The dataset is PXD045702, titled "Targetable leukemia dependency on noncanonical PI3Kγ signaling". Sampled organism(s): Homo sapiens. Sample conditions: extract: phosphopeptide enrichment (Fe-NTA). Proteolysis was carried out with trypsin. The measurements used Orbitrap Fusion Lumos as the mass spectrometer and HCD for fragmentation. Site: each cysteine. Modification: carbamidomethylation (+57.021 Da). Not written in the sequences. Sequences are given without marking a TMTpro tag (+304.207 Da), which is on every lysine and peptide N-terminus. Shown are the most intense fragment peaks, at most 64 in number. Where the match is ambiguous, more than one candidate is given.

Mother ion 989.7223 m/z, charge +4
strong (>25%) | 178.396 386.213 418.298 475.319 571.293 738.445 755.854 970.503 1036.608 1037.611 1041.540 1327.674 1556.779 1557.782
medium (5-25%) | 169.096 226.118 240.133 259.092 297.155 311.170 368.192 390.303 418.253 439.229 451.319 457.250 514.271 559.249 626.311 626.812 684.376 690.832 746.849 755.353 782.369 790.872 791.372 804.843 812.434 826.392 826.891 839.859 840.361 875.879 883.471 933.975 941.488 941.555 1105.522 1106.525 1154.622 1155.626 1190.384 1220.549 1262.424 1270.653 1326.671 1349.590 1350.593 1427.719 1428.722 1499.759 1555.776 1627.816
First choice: IGPPS(ph)PGDDEEEAAAAAGAPAAAGATGDLASAQLGGAPNR
Match confidence: probable, 90%
Share of listed intensity explained: 64%
Cleavages seen: 18 of 39
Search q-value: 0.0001
Protein match: Transcription factor Sp3 (SP3, Q02447)
Location: 69-108
Observed mass: 3954.860 Da
Order taken from the database: P3-D8, E11-A23, G24-A25, G27-D28, P38-R40
Identified fragments: [(386.213, "y3"), (457.250, "y4"), (514.271, "y5"), (571.293, "y6"), (684.376, "y7"), (812.434, "y8"), (883.471, "y9"), (970.503, "y10"), (1041.540, "y11"), (1154.622, "y12"), (1326.671, "y14"), (1427.719, "y15"), (1555.776, "y17"), (418.298, "b1"), (475.319, "b2"), (1105.522, "b8"), (1220.549, "b9"), (1349.590, "b10"), (626.812, "y13-NH3^2+"), (738.445, "b5-H3PO4"), (390.303, "a1"), (169.096, "AP internal"), (226.118, "GAP internal"), (240.133, "APA internal"), (259.092, "EE internal"), (297.155, "AGAP internal"), (311.170, "APAA internal"), (368.192, "PAAAG internal"), (439.229, "PAAAGA internal"), (1106.525, "b8 iso1"), (1155.626, "y12 iso1"), (1327.674, "y14 iso1"), (1350.593, "b10 iso1"), (1428.722, "y15 iso1"), (1556.779, "y17 iso1"), (1557.782, "y17 iso2")]